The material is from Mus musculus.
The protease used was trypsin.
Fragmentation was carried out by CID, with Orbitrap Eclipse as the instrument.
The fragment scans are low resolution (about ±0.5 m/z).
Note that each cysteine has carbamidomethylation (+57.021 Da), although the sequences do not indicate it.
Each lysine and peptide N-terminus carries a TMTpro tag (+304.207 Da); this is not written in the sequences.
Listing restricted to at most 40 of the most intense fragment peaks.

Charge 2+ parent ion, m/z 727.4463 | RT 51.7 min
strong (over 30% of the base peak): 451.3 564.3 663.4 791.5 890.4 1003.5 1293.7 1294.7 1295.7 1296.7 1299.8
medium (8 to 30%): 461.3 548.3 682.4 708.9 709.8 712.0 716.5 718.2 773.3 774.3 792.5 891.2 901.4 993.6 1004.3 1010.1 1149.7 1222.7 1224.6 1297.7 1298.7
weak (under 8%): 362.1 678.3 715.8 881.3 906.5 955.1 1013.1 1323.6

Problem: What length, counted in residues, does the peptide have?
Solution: Its length is 8 residues.

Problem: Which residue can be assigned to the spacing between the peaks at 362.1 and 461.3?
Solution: A gap of 99.2 fits valine (V), residue mass 99.1.

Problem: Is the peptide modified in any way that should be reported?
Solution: No modification to report.

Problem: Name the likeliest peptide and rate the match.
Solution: {"GVSDQVLK": "very high"}

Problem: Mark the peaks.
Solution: {"362.1": "b1", "451.3": "y1", "461.3": "b2", "548.3": "b3", "564.3": "y2", "663.4": "b4 or y3", "718.2": "prec-H2O++", "773.3": "b5-H2O", "791.5": "y4", "792.5": "y4 iso1", "890.4": "b6", "906.5": "y5", "993.6": "y6", "1003.5": "b7", "1004.3": "b7 iso1"}